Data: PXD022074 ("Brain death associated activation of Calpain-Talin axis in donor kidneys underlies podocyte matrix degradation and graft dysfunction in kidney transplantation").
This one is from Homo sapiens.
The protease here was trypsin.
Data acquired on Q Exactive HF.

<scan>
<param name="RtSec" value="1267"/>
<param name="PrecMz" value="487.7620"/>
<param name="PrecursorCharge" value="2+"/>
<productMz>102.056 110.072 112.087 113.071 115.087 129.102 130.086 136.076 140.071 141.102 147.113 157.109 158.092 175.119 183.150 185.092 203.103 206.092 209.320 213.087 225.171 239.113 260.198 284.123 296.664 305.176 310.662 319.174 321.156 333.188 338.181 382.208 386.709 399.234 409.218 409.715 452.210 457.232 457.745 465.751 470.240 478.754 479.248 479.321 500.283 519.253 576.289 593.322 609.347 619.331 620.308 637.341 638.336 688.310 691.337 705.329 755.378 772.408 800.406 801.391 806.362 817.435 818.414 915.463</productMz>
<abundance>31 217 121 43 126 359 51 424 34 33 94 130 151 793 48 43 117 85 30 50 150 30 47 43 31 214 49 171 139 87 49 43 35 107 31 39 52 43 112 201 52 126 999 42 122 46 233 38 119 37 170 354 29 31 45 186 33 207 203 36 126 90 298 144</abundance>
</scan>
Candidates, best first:
1. RLETHYR, probability 99%
Chemical formula: C42H67N15O12 | Share of listed intensity explained: 67% | Bond coverage: 6 of 6 | Organism: Homo sapiens | Order taken from the database: none
Fragment matches:
  479.248 prec-NH3++
  175.119 y1
  136.076 Imm-Y
  637.341 b5
  818.414 y6
  576.289 y4
  110.072 Imm-H
  772.408 a6
  800.406 b6
  705.329 y5
  319.174 b5++
  620.308 b5-NH3
  158.092 y1-NH3
  321.156 y2-NH3
  157.109 y1-H2O
  478.754 prec-H2O++
  500.283 b4
  112.087 Imm-R-NH3
  609.347 a5
  399.234 b3
  338.181 y2
  310.662 b5-NH3++
  457.232 y3-H2O
  382.208 b3-NH3
  409.715 y6++
  619.331 b5-H2O
  801.391 y6-NH3
  102.056 Imm-E
  688.310 y5-NH3
  239.113 int TH